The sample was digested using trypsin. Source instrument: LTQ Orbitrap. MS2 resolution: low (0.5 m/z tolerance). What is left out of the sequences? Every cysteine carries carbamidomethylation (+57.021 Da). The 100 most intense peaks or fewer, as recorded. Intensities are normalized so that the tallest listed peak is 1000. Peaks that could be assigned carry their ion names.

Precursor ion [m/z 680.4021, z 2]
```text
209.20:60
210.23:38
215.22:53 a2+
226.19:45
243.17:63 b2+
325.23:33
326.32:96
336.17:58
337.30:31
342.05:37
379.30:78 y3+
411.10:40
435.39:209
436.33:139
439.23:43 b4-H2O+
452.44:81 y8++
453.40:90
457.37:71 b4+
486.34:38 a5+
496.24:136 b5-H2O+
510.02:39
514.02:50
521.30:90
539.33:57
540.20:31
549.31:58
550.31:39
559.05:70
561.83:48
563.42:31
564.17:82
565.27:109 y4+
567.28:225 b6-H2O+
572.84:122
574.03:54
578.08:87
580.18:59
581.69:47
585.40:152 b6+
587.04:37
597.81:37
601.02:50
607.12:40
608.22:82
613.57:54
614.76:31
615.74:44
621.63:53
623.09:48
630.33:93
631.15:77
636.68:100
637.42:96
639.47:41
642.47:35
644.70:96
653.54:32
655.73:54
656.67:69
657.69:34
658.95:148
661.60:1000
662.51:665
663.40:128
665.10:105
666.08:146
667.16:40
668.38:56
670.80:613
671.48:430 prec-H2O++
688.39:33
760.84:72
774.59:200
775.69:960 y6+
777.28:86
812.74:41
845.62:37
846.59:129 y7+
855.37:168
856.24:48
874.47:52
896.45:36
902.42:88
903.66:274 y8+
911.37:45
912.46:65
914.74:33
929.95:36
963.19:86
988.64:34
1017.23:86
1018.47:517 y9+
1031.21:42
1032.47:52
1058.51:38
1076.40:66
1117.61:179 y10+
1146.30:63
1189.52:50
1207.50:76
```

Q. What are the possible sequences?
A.
* ELVDGAPLWLLK[Label:13C(6)] (confidence 0.99)

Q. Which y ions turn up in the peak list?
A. y3, y4, y6, y7, y8, y9 and y10.

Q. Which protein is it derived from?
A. F-box only protein 2 (Fbxo2, Q80UW2), residues 84 to 95.

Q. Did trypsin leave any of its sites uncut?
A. No missed sites.

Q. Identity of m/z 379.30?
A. m/z: 379.30 | Ion: y3+ | Description: the last 3 residues (LLK), charge 1+